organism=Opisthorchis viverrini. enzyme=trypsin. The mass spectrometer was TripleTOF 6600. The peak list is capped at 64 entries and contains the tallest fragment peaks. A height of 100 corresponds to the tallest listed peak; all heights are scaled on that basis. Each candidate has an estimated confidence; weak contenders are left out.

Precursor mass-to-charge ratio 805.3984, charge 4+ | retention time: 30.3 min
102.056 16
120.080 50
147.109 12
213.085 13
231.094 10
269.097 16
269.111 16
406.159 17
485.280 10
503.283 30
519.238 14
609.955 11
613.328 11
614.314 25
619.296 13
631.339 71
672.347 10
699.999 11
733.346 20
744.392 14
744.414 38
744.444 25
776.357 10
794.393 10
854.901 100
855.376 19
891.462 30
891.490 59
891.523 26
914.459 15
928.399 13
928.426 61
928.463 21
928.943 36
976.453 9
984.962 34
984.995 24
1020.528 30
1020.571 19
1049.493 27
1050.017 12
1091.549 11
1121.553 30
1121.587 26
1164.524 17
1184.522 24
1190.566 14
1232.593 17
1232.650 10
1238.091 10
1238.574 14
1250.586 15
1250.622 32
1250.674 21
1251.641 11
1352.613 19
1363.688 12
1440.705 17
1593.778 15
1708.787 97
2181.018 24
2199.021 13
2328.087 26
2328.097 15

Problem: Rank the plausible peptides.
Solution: MHHIAGEHRDPALQDFIETEFLQEQVK [99%]

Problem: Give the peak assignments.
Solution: 102.056 = Imm-E, 120.080 = Imm-F, 147.109 = y1, 213.085 = int. DP, 231.094 = int. ET, 269.111 = b2, 406.159 = b3, 485.280 = y4-18, 503.283 = y4, 519.238 = b4, 613.328 = y5-18, 614.314 = y5-17, 619.296 = b16^3, 631.339 = y5, 699.999 = b18^3, 733.346 = b13^2, 744.414 = y6, 776.357 = b7, 854.901 = b15^2, 891.490 = y7, 928.426 = b16^2, 928.943 = b16^2 iso1, 976.453 = b17-17^2, 984.962 = b17^2, 1020.528 = y8, 1049.493 = b18^2, 1091.549 = b19-17^2, 1121.587 = y9, 1164.524 = b20^2, 1184.522 = b10, 1232.593 = y10-18, 1238.091 = b21^2, 1238.574 = b21^2 iso1, 1250.622 = y10, 1251.641 = y10 iso1, 1352.613 = b12, 1363.688 = y11, 1593.778 = b14, 1708.787 = b15, 2181.018 = b19-18, 2199.021 = b19, 2328.087 = b20

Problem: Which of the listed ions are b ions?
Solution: b2, b3, b4, b7, b10, b12, b13, b14, b15, b16, b17, b18, b19, b20 and b21.

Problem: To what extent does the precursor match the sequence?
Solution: Theoretical m/z = 805.3976, thus error = +0.9 ppm.